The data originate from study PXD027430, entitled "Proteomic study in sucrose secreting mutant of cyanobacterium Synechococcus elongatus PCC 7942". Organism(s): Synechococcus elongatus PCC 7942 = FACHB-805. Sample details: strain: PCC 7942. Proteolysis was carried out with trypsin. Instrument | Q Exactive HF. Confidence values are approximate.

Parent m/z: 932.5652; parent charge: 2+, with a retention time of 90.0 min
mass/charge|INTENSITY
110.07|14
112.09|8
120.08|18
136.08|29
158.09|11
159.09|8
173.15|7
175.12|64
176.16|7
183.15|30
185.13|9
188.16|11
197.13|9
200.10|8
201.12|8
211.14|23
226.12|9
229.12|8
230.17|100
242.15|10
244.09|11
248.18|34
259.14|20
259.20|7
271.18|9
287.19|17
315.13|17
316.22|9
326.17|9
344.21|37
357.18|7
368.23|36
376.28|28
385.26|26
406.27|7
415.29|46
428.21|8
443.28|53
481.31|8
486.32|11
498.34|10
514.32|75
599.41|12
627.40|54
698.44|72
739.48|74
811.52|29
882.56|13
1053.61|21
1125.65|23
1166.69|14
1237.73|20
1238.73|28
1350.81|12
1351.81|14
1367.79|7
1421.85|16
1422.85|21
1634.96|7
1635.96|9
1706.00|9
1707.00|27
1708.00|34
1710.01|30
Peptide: [TMT6plex]-GGVALAIAQDLQLPIR
Confidence: 0.99
Modifications: a TMT 6/10/11-plex tag on the N-terminus; Molecular formula: C81[13C]4H147N22[15N]O23; Matched intensity: 77%; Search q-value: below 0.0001; Neutral mass: 1863.116 Da; Order taken from the database: Q9-D10, P14-I15
Peak identities: y1+ +R 175.12; y3+ +PI 385.26; y4+ +L 498.34; y6+ +LQ 739.48; y9+ +AQD 1053.61; y10+ +I 1166.69; y11+ +A 1237.73; y12+ +L 1350.81; y13+ +A 1421.85; b1+ +[TMT6plex]-G 287.19; b2+ +G 344.21; b3+ +V 443.28; b4+ +A 514.32; b5+ +L 627.40; b6+ +A 698.44; b7+ +I 811.52; b8+ +A 882.56; b10+ +QD 1125.65; b11+ +L 1238.73; y1-NH3+ 158.09; y2-NH3+ 271.18; y3-NH3+ 368.23; y4-NH3+ 481.31; a1+ 259.20; a2+ 316.22; a3+ 415.29; a4+ 486.32; a5+ 599.41; internal LP-CO 183.15; internal AL 185.13; internal AQ 200.10; internal DL-CO 201.12; internal LP 211.14; internal DL 229.12; internal LQ 242.15; internal QD 244.09; internal AQD 315.13; internal QDL 357.18; internal IAQD 428.21; imm R-NH3 112.09; intact tag 230.17; y12+ iso1 1351.81; y13+ iso1 1422.85